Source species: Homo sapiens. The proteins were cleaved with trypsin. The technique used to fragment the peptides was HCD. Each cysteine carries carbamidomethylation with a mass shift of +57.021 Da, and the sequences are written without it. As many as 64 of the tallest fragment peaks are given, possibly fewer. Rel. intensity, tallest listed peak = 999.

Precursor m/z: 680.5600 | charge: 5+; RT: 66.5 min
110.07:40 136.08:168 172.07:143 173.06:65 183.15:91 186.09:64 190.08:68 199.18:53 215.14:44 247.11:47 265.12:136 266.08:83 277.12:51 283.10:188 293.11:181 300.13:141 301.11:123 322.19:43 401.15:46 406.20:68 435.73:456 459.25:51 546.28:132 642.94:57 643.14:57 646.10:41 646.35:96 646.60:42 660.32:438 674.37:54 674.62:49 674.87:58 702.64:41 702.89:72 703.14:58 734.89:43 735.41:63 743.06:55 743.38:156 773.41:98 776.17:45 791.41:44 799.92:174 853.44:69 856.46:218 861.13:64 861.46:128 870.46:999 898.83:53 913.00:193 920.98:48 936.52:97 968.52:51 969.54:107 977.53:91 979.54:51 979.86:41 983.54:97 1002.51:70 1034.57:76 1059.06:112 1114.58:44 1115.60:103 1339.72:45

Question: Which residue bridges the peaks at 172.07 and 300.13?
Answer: The gap comes to 128.06. The residue that fits is glutamine (Q), residue mass 128.06.

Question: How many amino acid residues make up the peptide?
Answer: It has 28 residues.

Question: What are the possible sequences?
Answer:
1. NGQYELIIQLHEKEQHVQDIIPINSHFR: firm

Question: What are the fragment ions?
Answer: {"110.07": "imm(H)", "136.08": "imm(Y)", "172.07": "b2", "186.09": "GQ internal", "265.12": "YE-28 internal", "283.10": "b3-17", "293.11": "YE internal", "300.13": "b3", "322.19": "y2", "406.20": "YEL internal", "435.73": "y7^2", "459.25": "y3", "546.28": "y4", "646.35": "b11-18^2", "660.32": "y5", "743.06": "y18^3", "773.41": "y6", "853.44": "y7-17", "861.13": "y21^3", "861.46": "y21^3 13C", "870.46": "y7", "898.83": "y22^3", "936.52": "y23^3", "979.54": "y24^3", "983.54": "y8", "1339.72": "y11"}

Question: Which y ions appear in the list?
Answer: y2, y3, y4, y5, y6, y7, y8, y11, y18, y21, y22, y23 and y24.